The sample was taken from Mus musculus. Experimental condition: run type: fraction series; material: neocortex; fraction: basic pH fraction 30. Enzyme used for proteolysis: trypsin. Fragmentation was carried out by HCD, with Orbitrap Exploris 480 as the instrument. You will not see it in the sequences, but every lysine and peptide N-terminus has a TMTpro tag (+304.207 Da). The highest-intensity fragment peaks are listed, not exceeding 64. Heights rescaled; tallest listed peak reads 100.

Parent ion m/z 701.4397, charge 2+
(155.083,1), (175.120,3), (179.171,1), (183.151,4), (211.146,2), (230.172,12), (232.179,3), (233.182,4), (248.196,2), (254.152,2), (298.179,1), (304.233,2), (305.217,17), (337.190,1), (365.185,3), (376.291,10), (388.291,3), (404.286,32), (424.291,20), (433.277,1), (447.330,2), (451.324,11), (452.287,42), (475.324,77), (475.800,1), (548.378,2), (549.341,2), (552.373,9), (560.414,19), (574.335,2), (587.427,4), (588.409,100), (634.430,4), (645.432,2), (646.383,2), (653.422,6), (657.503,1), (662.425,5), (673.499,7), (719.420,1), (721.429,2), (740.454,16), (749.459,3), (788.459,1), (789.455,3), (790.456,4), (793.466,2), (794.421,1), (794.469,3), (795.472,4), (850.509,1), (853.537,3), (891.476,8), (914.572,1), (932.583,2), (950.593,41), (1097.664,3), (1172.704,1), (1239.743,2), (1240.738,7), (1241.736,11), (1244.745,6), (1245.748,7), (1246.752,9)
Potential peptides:
  FPISTTK (0.99)
Modifications: only the fixed ones
Calculated monoisotopic mass: 1400.8524 Da
Error: +8.8 ppm
Cleavages seen: 6 of 6
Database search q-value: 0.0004
From protein: Protein phosphatase 1 regulatory subunit 12A (Ppp1r12a, Q9DBR7)
Taxon: Mus musculus
Precursor neutral mass: 1400.865 Da
Order not shown by the fragments: none
Fragment assignments:
(155.083,1) [n/a], (175.120,3) [n/a], (179.171,1) [n/a], (183.151,4) [n/a], (211.146,2) [n/a], (230.172,12) [n/a], (232.179,3) [n/a], (233.182,4) [n/a], (248.196,2) [n/a], (254.152,2) [n/a], (298.179,1) [internal PIS], (304.233,2) [n/a], (305.217,17) [intact tag], (337.190,1) [n/a], (365.185,3) [n/a], (376.291,10) [n/a], (388.291,3) [n/a], (404.286,32) [n/a], (424.291,20) [a1], (433.277,1) [n/a], (447.330,2) [n/a], (451.324,11) [y1], (452.287,42) [b1], (475.324,77) [n/a], (475.800,1) [y6^2], (548.378,2) [n/a], (549.341,2) [b2], (552.373,9) [y2], (560.414,19) [n/a], (574.335,2) [n/a], (587.427,4) [n/a], (588.409,100) [n/a], (634.430,4) [a3], (645.432,2) [n/a], (646.383,2) [n/a], (653.422,6) [y3], (657.503,1) [n/a], (662.425,5) [b3], (673.499,7) [n/a], (719.420,1) [n/a], (721.429,2) [n/a], (740.454,16) [y4], (749.459,3) [b4], (788.459,1) [n/a], (789.455,3) [n/a], (790.456,4) [n/a], (793.466,2) [n/a], (794.421,1) [n/a], (794.469,3) [n/a], (795.472,4) [n/a], (850.509,1) [b5], (853.537,3) [y5], (891.476,8) [n/a], (914.572,1) [n/a], (932.583,2) [y6-18], (950.593,41) [y6], (1097.664,3) [n/a], (1172.704,1) [n/a], (1239.743,2) [n/a], (1240.738,7) [n/a], (1241.736,11) [n/a], (1244.745,6) [n/a], (1245.748,7) [n/a], (1246.752,9) [n/a]